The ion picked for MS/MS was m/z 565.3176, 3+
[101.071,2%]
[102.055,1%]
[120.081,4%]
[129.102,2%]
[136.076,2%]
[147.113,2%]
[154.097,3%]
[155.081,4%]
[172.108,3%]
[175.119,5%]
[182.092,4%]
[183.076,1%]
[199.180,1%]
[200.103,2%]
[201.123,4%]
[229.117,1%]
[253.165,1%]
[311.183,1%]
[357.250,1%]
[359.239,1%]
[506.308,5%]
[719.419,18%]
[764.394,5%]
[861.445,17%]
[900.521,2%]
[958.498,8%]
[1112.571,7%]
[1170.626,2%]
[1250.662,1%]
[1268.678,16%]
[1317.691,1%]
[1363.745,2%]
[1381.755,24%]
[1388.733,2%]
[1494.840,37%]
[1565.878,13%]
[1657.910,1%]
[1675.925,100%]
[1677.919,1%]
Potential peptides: {"QAILRPGPPEEFALR": 0.99}
Mods: none | Formula: C77H124N22O21 | Precursor error: -0.1 ppm | Bond coverage: 11 of 14 | Precursor neutral mass: 1692.931 Da | Order taken from the database: P6-G7, A13-L14
Ion assignments:
[101.071,2%] "a1+"
[102.055,1%] "immonium E"
[120.081,4%] "immonium F"
[129.102,2%] "unknown"
[136.076,2%] "unknown"
[147.113,2%] "unknown"
[154.097,3%] "unknown"
[155.081,4%] "internal-PG"
[172.108,3%] "a2+"
[175.119,5%] "y1+"
[182.092,4%] "b2-H2O+"
[183.076,1%] "b2-NH3+"
[199.180,1%] "unknown"
[200.103,2%] "b2+"
[201.123,4%] "unknown"
[229.117,1%] "unknown"
[253.165,1%] "unknown"
[311.183,1%] "internal-RPG"
[357.250,1%] "unknown"
[359.239,1%] "y3+"
[506.308,5%] "y4+"
[719.419,18%] "b7-NH3+"
[764.394,5%] "y6+"
[861.445,17%] "y7+"
[900.521,2%] "unknown"
[958.498,8%] "y8+"
[1112.571,7%] "y10+"
[1170.626,2%] "b11-H2O+"
[1250.662,1%] "y11-H2O+"
[1268.678,16%] "y11+"
[1317.691,1%] "b12-H2O+"
[1363.745,2%] "y12-H2O+"
[1381.755,24%] "y12+"
[1388.733,2%] "b13-H2O+"
[1494.840,37%] "y13+"
[1565.878,13%] "y14+"
[1657.910,1%] "unknown"
[1675.925,100%] "unknown"
[1677.919,1%] "unknown"

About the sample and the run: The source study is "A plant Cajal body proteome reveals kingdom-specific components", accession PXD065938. The sample material stems from Nicotiana benthamiana. Sample conditions: material: leaf nuclear fractions and isolated Cajal bodies; extract: fluorescence-activated sorted nuclei and particles, crosslink reversed; method: label-free, Orbitrap Exploris 480, top20 HCD; pooled peak list. Digestion enzyme: trypsin. Peaks come from MaxQuant's processed lists, in which most multiply charged fragments are given as 1+.